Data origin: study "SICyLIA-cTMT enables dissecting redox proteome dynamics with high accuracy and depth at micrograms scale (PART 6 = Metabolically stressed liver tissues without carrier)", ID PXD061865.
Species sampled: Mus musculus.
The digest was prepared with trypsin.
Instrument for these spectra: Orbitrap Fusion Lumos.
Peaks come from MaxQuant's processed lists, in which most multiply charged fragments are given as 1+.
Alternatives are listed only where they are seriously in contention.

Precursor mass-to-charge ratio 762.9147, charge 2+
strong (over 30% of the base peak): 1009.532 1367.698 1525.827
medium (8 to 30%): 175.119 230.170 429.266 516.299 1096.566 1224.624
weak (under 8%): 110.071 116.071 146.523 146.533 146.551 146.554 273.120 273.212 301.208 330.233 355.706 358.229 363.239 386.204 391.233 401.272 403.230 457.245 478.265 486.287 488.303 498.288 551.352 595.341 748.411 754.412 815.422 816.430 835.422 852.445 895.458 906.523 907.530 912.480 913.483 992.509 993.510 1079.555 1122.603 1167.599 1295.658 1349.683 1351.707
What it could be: {"[+229.1629]-AGASPPPVSELDR": 0.99}
PTMs: a TMT 6/10/11-plex tag on the N-terminus | Molecular formula: C63[13C]4H110N17[15N]O22 | Calculated monoisotopic mass: 1523.8147 Da | Precursor error: +0.1 ppm | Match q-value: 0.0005 | Protein: Transmembrane protein 160 (Tmem160, Q9D938) | Taxon: Mus musculus | Precursor neutral mass: 1523.815 Da | Stretches of unproven order: P7-V8, S9-E10, L11-D12
Peaks accounted for: 1009.532 = y9, 516.299 = b4, 429.266 = b3, 175.119 = y1, 230.170 = cleaved tag, 1224.624 = y12, 1096.566 = y10, 301.208 = b1, 401.272 = a3, 488.303 = a4, 498.288 = b4-H2O, 912.480 = y8, 358.229 = b2, 273.212 = a1, 403.230 = y3, 1122.603 = b10, 595.341 = b5-H2O, 992.509 = y9-NH3, 895.458 = y8-NH3, 907.530 = b8+i, 1167.599 = y11, 816.430 = y7+i, 815.422 = y7, 478.265 = internal PPPVS, 906.523 = b8, 391.233 = internal PPPV, 330.233 = a2, 273.120 = y2-NH3, 386.204 = y3-NH3